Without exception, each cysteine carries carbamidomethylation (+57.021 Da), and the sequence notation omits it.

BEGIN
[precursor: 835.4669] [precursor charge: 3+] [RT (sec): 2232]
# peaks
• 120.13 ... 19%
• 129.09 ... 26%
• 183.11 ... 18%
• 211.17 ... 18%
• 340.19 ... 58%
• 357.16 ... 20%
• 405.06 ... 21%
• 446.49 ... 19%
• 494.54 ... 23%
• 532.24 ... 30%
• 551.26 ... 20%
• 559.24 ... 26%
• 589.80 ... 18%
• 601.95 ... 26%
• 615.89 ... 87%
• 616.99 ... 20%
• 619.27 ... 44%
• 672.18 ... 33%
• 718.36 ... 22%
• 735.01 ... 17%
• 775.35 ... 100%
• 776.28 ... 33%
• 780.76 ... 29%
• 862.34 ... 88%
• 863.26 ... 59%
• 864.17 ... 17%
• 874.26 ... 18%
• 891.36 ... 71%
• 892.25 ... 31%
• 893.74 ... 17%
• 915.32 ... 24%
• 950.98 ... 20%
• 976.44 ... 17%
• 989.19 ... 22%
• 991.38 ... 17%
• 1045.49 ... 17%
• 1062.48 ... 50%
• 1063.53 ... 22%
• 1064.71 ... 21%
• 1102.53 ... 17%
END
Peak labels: 532.24: y4, 619.27: y5, 718.36: y6, 775.35: y7, 862.34: y8, 1062.48: y10, 891.36: b8, 446.49: b8++, 494.54: b9++, 551.26: b10++, 615.89: b11++, 672.18: b12++, 893.74: b17++, 1045.49: y10-NH3, 874.26: b8-NH3, 120.13: imm(F), 776.28: y7 M+1, 863.26: y8 M+1, 892.25: b8 M+1
Best candidate: QLHGLNDLPLEIVSISGVSPIFR
Confidence: 99%
Other contenders: nothing close
Intensity explained: 62%

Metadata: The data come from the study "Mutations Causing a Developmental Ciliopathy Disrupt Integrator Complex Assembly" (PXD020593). The study's record names Drosophila melanogaster and Homo sapiens. Proteins were cut into peptides with trypsin. The data come from Orbitrap Fusion. Low-resolution MS/MS; allow 0.5 m/z on fragment masses.